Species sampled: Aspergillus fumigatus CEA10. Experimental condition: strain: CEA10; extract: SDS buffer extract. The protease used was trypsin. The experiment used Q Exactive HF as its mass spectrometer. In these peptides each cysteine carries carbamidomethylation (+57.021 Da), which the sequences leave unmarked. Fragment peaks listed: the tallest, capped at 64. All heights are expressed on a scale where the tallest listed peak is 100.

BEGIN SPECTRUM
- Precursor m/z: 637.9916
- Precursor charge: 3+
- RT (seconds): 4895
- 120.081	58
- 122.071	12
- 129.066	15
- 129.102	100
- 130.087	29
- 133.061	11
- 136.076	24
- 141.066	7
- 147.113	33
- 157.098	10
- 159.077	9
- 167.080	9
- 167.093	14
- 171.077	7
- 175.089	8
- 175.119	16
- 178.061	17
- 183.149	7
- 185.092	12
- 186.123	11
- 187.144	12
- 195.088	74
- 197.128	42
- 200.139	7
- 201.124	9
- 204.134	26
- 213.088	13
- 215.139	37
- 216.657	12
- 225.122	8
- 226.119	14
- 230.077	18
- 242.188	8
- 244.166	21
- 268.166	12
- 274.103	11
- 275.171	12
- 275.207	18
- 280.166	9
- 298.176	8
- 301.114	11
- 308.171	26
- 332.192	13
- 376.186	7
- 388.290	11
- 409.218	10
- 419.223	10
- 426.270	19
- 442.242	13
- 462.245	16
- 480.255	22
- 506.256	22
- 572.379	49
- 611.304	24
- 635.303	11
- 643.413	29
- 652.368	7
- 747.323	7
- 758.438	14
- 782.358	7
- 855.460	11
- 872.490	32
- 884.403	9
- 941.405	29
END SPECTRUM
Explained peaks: 129.102 y1-H2O, 130.087 y1-NH3, 147.113 y1, 167.093 a2, 195.088 b2, 230.077 internal GDG, 274.103 internal TGD, 275.207 y2, 280.166 internal PSL-H2O, 298.176 internal PSL, 301.114 internal NDA, 308.171 b3, 376.186 b8-H2O^2, 388.290 y3, 409.218 b4, 426.270 internal PSLK, 462.245 b5-H2O, 480.255 b5, 572.379 y5, 611.304 b6, 643.413 y6, 758.438 y7, 855.460 y8-NH3, 872.490 y8, 884.403 b9, 941.405 b10
Peptide call: GHLTAMTGDGVNDAPSLKK
Conf.: 99%
Molecular formula: C80H134N24O28S; Calculated mass: 1910.9520 Da; Mass error: +0.5 ppm; Matched intensity: 53%; Backbone bonds with an ion: 14 of 18; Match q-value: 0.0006; Measured neutral mass: 1910.953 Da